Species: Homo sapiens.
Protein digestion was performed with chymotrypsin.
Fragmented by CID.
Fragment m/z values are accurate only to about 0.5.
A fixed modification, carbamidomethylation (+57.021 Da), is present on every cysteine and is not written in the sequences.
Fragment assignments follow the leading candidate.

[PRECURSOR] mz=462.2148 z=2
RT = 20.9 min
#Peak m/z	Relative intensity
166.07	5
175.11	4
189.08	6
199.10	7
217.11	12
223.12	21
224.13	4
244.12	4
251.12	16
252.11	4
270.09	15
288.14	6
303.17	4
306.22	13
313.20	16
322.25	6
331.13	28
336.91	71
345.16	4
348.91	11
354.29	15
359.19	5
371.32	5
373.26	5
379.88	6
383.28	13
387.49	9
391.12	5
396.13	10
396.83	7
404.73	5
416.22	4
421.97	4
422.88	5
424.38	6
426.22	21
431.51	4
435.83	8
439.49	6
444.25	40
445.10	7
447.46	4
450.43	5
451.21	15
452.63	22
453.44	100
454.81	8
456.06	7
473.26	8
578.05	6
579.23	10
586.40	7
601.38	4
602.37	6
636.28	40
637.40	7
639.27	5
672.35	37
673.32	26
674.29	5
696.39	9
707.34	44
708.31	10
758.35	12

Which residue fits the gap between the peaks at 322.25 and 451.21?
Observed difference: 128.96. Matching residue: glutamate (E). Residue mass: 129.04.

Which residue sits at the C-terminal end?
Phenylalanine (F)

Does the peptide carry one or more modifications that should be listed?
No, none.

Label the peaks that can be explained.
{"166.07": "y1", "322.25": "y2", "451.21": "y3", "579.23": "y4", "636.28": "y5", "707.34": "y6", "354.29": "y6²⁺", "404.73": "y7²⁺", "217.11": "b2", "288.14": "b3", "345.16": "b4", "473.26": "b5", "602.37": "b6", "758.35": "b7", "199.10": "b2-H2O", "270.09": "b3-H2O", "189.08": "a2", "453.44": "parent-H2O²⁺", "637.40": "y5 iso1", "708.31": "y6 iso1"}

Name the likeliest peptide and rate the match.
* DTAGQERF (secure)

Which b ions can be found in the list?
b2, b3, b4, b5, b6 and b7.